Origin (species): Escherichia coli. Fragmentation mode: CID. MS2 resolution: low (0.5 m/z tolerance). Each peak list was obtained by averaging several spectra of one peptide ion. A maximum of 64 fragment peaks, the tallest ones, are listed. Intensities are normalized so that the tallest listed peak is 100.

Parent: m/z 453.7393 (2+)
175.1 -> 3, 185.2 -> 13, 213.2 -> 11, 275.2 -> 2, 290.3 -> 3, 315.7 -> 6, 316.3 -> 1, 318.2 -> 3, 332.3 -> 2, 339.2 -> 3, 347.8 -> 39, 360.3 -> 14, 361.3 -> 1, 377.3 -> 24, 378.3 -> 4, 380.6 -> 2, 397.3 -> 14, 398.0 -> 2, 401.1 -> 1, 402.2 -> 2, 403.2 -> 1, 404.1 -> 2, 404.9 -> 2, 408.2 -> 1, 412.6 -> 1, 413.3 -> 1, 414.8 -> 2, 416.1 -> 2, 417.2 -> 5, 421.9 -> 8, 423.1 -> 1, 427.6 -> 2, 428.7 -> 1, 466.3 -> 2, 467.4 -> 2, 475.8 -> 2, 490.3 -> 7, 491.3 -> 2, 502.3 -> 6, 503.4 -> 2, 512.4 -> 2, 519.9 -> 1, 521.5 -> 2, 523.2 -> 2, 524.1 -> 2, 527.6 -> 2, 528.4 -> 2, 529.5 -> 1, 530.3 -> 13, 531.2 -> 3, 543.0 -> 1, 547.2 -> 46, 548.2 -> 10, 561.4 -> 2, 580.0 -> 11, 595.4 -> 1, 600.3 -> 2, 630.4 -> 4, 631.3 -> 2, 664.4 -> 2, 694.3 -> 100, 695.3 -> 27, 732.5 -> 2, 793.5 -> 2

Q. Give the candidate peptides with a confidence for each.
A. LVM(ox)GISDR
Probability correct: 99%

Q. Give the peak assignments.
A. 175.1 = y1, 185.2 = a2, 213.2 = b2, 290.3 = y2, 347.8 = y6^2, 360.3 = b3, 361.3 = b3+i, 377.3 = y3, 378.3 = y3+i, 397.3 = y7^2, 417.2 = b4, 490.3 = y4, 491.3 = y4+i, 502.3 = a5, 512.4 = b5-18, 530.3 = b5, 531.2 = b5+i, 547.2 = y5, 548.2 = y5+i, 694.3 = y6, 695.3 = y6+i, 793.5 = y7

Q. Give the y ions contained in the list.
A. y1, y2, y3, y4, y5, y6 and y7.